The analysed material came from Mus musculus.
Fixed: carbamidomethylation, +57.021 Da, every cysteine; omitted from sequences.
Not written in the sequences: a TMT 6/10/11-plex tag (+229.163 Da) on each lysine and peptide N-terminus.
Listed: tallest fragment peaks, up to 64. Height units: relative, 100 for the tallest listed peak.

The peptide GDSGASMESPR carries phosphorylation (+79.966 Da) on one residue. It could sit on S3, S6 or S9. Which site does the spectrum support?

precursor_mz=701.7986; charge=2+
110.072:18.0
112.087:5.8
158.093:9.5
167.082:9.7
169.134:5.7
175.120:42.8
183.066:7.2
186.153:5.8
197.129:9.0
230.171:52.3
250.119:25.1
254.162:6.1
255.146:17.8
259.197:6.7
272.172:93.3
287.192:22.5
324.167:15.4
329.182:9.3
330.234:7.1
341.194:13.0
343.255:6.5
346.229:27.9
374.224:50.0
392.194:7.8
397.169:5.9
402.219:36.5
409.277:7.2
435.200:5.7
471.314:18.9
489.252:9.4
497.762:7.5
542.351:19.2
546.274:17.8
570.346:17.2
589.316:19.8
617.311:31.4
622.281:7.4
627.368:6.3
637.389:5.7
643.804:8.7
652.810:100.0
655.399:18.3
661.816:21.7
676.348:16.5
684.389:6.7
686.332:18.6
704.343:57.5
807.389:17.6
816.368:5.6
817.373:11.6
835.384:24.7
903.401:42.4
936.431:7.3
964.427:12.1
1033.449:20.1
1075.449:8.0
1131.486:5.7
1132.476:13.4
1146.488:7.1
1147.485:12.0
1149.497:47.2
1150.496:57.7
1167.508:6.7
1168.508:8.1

The assignment to S9 agrees with b6 at 704.343, b7 at 835.384 and b8 at 964.427, while the assignment to S6 does not. The signal assigned to b5 at 617.311, b6 at 704.343 and b7 at 835.384 is compatible with S9 and not with S3. Site: S9. Peptide: GDSGASMES[+79.9663]PR.

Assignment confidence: 99%
Peak labels: p-H3PO4²⁺ (652.81), y2 (272.17), b6 (704.34), cleaved tag (230.17), a2 (374.22), y1 (175.12), y9-H3PO4 (903.40), b2 (402.22), b5 (617.31), b7 (835.38), b1 (287.19), b9-H3PO4 (1033.45), a5 (589.32), b6-H2O (686.33), b4 (546.27), y2-NH3 (255.15), a7 (807.39), a6 (676.35), y3-H3PO4 (341.19), b8 (964.43), b7-H2O (817.37), y1-NH3 (158.09), b3 (489.25), a8 (936.43), a1 (259.20), y2-H2O (254.16), Imm-R-NH3 (112.09), y8-H3PO4 (816.37)